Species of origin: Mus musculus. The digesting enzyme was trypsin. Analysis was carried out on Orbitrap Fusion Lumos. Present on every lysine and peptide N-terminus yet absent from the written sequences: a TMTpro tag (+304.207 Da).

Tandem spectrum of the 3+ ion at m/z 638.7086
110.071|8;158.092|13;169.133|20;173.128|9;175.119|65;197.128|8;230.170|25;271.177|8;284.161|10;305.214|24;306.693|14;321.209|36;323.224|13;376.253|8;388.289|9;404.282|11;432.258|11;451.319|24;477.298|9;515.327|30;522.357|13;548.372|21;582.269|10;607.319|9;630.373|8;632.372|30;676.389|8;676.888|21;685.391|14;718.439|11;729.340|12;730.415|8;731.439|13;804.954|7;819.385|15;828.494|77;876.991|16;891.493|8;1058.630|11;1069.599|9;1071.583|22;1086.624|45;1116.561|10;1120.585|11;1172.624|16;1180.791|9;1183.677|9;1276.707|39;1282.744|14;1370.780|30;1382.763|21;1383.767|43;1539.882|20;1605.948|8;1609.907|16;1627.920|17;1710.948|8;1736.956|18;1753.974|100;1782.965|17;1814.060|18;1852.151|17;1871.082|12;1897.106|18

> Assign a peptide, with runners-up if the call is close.
  ARPLTGGEPVSLGSLR (confidence 99%)

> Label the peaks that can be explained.
- y1-NH3, 158.092
- int. PV-CO, 169.133
- y1, 175.119
- int. PV, 197.128
- y2-NH3, 271.177
- int. PVS, 284.161
- intact tag, 305.214
- b3-NH3++, 306.693
- b1, 376.253
- y4, 432.258
- b2-NH3, 515.327
- y6, 632.372
- b11-H2O++, 676.389
- b11++, 685.391
- y7, 731.439
- b14-H2O++, 804.954
- y8, 828.494
- a8, 1058.630
- b8-NH3, 1069.599
- y11, 1071.583
- b8, 1086.624
- y12, 1172.624
- b9, 1183.677
- b10, 1282.744
- y14, 1382.763
- b13, 1539.882

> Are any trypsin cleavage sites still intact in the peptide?
None present.